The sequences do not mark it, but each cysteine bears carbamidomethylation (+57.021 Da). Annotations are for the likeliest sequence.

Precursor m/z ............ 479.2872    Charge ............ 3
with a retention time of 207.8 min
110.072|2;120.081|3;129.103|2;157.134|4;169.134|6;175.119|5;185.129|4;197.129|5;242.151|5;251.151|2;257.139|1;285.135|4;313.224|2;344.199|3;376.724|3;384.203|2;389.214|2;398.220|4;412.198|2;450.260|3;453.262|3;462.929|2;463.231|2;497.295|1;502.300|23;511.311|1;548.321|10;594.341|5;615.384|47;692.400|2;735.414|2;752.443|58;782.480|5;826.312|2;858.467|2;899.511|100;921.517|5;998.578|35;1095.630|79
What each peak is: 175.12 y1 +R; 389.21 y3 +VD; 502.30 y4 +L; 615.38 y5 +I; 752.44 y6 +H; 376.72 y6(2+); 899.51 y7 +F; 450.26 y7(2+); 998.58 y8 +V; 1095.63 y9 +P; 548.32 y9(2+); 185.13 b2 +IA; 242.15 b3 +G; 735.41 y6-NH3; 157.13 a2; 169.13 internal VP-CO; 197.13 internal VP; 251.15 internal HI; 257.14 internal FH-CO; 285.14 internal FH; 344.20 internal PVF; 384.20 internal VFH; 398.22 internal FHI; 594.34 internal PVFHI; 110.07 immonium H; 120.08 immonium F
First choice: IAGVPVFHILVDR (0.99)
Formula: C68H110N18O16
Calculated mass: 1434.8347 Da
Precursor error: +3.5 ppm
Backbone bonds with an ion: 10 of 12
Species: Toxoplasma gondii

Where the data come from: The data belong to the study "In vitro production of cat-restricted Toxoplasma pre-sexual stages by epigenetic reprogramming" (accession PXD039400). The study covers Homo sapiens and Toxoplasma gondii RH. Sample details: strain: RH AP2XII-1 mAID / AP2XI-2 mAID; material: infected human foreskin fibroblast cells; genotype: AP2XII-1 and AP2XI-2 conditional double knockdown (auxin-inducible degron); treatment: indole-3-acetic acid (AP2 depletion); time: 48 h; medium: DMEM with 10% fetal bovine serum. The sample was digested using trypsin. MS used: Q Exactive HF.